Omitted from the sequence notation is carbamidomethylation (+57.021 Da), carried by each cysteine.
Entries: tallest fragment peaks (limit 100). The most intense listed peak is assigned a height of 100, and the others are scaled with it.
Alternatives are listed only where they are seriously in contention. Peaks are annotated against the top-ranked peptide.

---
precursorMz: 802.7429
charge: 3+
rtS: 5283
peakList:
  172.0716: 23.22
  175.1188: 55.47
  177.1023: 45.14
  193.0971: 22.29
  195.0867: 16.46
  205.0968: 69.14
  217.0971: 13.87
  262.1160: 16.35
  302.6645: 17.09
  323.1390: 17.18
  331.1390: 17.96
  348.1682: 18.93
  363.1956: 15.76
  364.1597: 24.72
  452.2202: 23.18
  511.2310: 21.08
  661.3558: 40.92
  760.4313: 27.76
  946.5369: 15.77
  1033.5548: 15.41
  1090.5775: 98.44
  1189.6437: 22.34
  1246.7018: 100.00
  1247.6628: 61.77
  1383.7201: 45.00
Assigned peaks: y_11 (1090.5775), b_2 (205.0968), y_1 (175.1188), a_2 (177.1023), y_14 (1383.7201), y_6 (661.3558), y_7 (760.4313), int GGG (172.0716), y_12 (1189.6437), int HG (195.0867), b_3 (262.1160), y_3 (363.1956), y_10 (1033.5548)
Sequence: FGGGGYAVSGGLHGVGSSVVNALSTR
Assignment confidence: probable
Close rivals: none found
Chemical formula: C104H164N32O34 | Calculated monoisotopic mass: 2405.2088 Da | Source protein: DNA gyrase subunit B (gyrB, A0A4Y3QPB6) | Location: 124-149 | Observed mass: 2405.207 Da | Residues whose order the peaks leave open: F1-G2, G4-L12, H13-G14, S17-V19, N21-L23, S24-T25

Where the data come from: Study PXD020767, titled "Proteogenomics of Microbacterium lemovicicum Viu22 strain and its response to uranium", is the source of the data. Organism(s): Microbacterium sp. LEw-1055. The sample: strain: Viu22. The peptides result from digestion with trypsin. Note that the instrument was Q Exactive HF.